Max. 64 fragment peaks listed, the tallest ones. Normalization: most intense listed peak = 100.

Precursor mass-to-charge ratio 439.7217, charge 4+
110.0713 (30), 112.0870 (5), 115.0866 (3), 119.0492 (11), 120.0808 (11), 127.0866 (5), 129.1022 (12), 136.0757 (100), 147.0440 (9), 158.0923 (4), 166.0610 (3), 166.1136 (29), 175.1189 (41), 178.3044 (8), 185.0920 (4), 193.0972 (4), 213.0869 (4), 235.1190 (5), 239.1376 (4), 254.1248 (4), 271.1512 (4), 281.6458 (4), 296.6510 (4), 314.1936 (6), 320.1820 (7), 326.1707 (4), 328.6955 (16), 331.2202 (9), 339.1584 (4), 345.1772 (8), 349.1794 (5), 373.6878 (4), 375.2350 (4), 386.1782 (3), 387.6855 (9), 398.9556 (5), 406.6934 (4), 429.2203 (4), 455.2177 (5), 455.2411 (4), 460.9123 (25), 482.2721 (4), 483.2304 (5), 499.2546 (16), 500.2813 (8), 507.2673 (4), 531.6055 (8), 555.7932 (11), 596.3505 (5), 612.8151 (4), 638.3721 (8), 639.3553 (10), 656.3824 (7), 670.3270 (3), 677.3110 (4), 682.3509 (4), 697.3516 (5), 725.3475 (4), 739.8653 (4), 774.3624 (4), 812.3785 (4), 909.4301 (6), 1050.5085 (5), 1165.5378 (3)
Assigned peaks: 175.1189 (y1 +R); 331.2202 (y2 +R); 166.1136 (y2++); 656.3824 (y5 +PLD); 328.6955 (y5++); 507.2673 (y8++ +HGY); 555.7932 (y9++ +P); 460.9123 (y11+++ +NR); 499.2546 (y12+++ +D); 531.6055 (y13+++ +P); 398.9556 (y13++++); 158.0923 (y1-NH3); 314.1936 (y2-NH3); 429.2203 (y3-NH3); 638.3721 (y5-H2O); 639.3553 (y5-NH3); 320.1820 (y5-NH3++); 682.3509 (y11-NH3++); 739.8653 (y12-NH3++); 185.0920 (internal PD-CO); 213.0869 (internal PD); 235.1190 (internal PH); 271.1512 (internal NR); 326.1707 (internal PLD); 386.1782 (internal DNR); 482.2721 (internal PLDR); 483.2304 (internal PDNR); 110.0713 (imm. H); 112.0870 (imm. R-NH3); 136.0757 (imm. Y)
Hits:
1. YPDNRPHGYPLDRR 0.99
Formula: C77H114N26O22 | Error: -1.4 ppm | Matched intensity: 67% | Bonds covered: 8 of 13 | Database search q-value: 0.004 | Observed mass: 1754.858 Da

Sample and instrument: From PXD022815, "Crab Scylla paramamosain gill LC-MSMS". Source species: Scylla paramamosain. The peptides come from proteins digested with trypsin. The spectra come from Orbitrap Fusion Lumos, and fragmentation was by HCD.